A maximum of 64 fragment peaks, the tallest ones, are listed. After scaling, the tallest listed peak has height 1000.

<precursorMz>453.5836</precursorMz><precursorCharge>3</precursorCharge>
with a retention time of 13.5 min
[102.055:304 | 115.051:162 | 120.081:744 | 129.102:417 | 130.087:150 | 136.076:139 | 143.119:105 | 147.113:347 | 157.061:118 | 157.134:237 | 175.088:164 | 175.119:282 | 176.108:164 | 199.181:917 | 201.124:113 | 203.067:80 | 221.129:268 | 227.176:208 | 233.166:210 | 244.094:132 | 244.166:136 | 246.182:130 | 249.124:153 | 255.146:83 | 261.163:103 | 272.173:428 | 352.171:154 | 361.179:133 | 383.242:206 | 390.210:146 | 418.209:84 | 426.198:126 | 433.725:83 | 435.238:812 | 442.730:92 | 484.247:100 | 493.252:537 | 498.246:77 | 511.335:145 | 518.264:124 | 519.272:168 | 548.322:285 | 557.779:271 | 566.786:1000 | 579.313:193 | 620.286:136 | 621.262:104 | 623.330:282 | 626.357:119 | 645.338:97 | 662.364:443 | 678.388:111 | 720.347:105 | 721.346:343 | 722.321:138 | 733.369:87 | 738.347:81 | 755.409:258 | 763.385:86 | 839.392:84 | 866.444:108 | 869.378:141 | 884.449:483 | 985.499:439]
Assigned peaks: 147.11 -> y1 +K | 246.18 -> y2 +V | 383.24 -> y3 +H | 511.34 -> y4 +K | 626.36 -> y5 +D | 755.41 -> y6 +E | 884.45 -> y7 +E | 442.73 -> y7 2+ | 985.50 -> y8 +T | 493.25 -> y8 2+ | 566.79 -> y9 2+ +F | 623.33 -> y10 2+ +I | 227.18 -> b2 +II | 129.10 -> y1-H2O | 130.09 -> y1-NH3 | 866.44 -> y7-H2O | 433.73 -> y7-H2O 2+ | 484.25 -> y8-H2O 2+ | 557.78 -> y9-H2O 2+ | 199.18 -> a2 | 221.13 -> internal-FT-CO | 233.17 -> internal-IF-CO | 249.12 -> internal-FT | 261.16 -> internal-IF | 102.06 -> imm E | 120.08 -> imm F
Possible identities:
1. IIFTEEDKHVK	very high, 99%
Calculated monoisotopic mass: 1357.7242 Da
Precursor error: +3.5 ppm
Bonds covered: 10 of 10
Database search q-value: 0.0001
From protein: tRNA (cytidine(56)-2'-O)-methyltransferase (MMP1425, Q6LXC7)
Probably co-isolated: GGENIYPR [z=2] - 115.05 -> b2 | 175.12 -> y1 | 244.09 -> b3 | 272.17 -> y2 | 435.24 -> y3 | 548.32 -> y4 | 662.36 -> y5

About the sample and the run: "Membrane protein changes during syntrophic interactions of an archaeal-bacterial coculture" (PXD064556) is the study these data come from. Organisms in this study: Nitratidesulfovibrio vulgaris str. Hildenborough and Methanococcus maripaludis S2. Conditions of this sample: treatment: monoculture; material: whole cells; medium: CCMA medium, anaerobic, 37 °C; time: stationary phase. The digesting enzyme was trypsin. Note that the data were acquired on Orbitrap Exploris 480 with HCD fragmentation.